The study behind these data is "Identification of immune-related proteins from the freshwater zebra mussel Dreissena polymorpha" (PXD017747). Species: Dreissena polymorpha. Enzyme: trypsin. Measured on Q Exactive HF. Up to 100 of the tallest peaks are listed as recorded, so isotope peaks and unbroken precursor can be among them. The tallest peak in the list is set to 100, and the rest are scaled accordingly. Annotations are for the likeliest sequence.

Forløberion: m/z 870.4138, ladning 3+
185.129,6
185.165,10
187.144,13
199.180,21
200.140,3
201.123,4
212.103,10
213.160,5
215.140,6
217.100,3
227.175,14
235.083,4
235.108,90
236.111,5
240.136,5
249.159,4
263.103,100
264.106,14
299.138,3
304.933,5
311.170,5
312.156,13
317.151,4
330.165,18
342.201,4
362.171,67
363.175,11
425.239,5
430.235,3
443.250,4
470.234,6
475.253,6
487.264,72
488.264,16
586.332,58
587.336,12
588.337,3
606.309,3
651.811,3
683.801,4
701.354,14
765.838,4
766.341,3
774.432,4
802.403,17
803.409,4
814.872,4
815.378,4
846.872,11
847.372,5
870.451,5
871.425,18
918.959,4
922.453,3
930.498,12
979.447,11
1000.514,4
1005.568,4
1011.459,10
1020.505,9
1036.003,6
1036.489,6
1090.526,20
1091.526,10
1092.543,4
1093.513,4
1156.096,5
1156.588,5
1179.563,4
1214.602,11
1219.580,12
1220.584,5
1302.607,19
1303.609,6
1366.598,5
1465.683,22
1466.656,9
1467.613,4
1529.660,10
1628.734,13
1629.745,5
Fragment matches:
| m/z | ion |
|---|---|
| 487.264 | y4 |
| 586.332 | y5 +V |
| 701.354 | y6 +D |
| 802.403 | y7 +T |
| 930.498 | y8 +K |
| 1090.526 | y9 +C(cam) |
| 1219.580 | y10 +E |
| 1366.598 | y11 +M(ox) |
| 683.801 | y11^2 |
| 1529.660 | y12 +Y |
| 846.872 | y13^2 +Y |
| 1011.459 | y16^2 +DTL |
| 263.103 | b2 +DF |
| 362.171 | b3 +V |
| 475.253 | b4 +L |
| 470.234 | y4-17 |
| 1302.607 | y11-64 |
| 651.811 | y11-64^2 |
| 1628.734 | y13-64 |
| 814.872 | y13-64^2 |
| 979.447 | y16-64^2 |
| 235.108 | a2 |
| 185.165 | internal VL-28 |
| 187.144 | internal TL-28 |
| 199.180 | internal LL-28 |
| 212.103 | internal PN |
| 213.160 | internal VL |
| 215.140 | internal TL |
| 227.175 | internal LL |
| 311.170 | internal VPN |
| 312.156 | internal DVP |
| 330.165 | internal LDT |
| 342.201 | internal LLD |
| 443.250 | internal LLDT |
| 236.111 | a2+i |
| 264.106 | b2+i |
| 363.175 | b3+i |
| 488.264 | y4+i |
| 587.336 | y5+i |
| 588.337 | y5+2i |
| 803.409 | y7+i |
| 815.378 | y13-64^2+i |
| 847.372 | y13^2+i |
| 1091.526 | y9+i |
| 1220.584 | y10+i |
| 1303.609 | y11-64+i |
| 1629.745 | y13-64+i |
Match: DFVLLDTLYYM(ox)EC(cam)KTDVPNTR
Posterior probability: 99%
Next best: none found
Elemental formula: C115H177N27O38S2 | Mass error: +0.2 ppm | Residues whose order the peaks leave open: D1-F2, D6-L8, P18-R21